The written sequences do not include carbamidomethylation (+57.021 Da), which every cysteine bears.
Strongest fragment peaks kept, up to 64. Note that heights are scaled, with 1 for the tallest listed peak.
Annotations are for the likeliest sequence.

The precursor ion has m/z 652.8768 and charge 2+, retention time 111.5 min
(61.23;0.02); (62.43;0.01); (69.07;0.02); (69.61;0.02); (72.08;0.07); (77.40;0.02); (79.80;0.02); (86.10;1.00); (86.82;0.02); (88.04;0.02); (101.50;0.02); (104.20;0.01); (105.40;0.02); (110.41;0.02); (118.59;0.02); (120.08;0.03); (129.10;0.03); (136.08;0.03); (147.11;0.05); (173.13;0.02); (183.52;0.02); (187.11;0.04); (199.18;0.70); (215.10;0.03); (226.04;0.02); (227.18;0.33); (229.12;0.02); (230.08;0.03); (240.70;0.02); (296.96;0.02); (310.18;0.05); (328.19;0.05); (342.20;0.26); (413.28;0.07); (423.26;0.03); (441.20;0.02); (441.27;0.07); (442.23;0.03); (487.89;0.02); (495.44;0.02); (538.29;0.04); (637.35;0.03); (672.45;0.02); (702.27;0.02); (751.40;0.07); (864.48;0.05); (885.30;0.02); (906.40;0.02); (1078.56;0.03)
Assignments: y1 (147.11), y2 (310.18), y3 (423.26), y4 (538.29), y5 (637.35), y6 (751.40), y7 (864.48), b2 (227.18), b3 (342.20), b4 (441.27), y1-H2O (129.10), a2 (199.18), a4 (413.28), int DV-CO (187.11), int DV (215.10), int LD (229.12), int LDV (328.19), int DVLN (442.23), immonium V (72.08), immonium L/I (86.10), immonium D (88.04), immonium Y (136.08)
Likeliest peptide: ILDVLNVDLYK, 99%
Modifications: none | Molecular formula: C61H101N13O18 | Monoisotopic mass: 1303.7388 Da | Mass error: +0.2 ppm | Matched intensity: 86% | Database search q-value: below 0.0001 | Protein match: Glycogen debranching enzyme (CNAG_04879, J9VS96) | Position in protein: 467-477 | Protein's organism: Cryptococcus neoformans | Observed mass: 1303.739 Da | Residues whose order the peaks leave open: none

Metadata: The sample was prepared from Cryptococcus neoformans VNI. The digestion used trypsin. Instrument for these spectra: Q Exactive HF.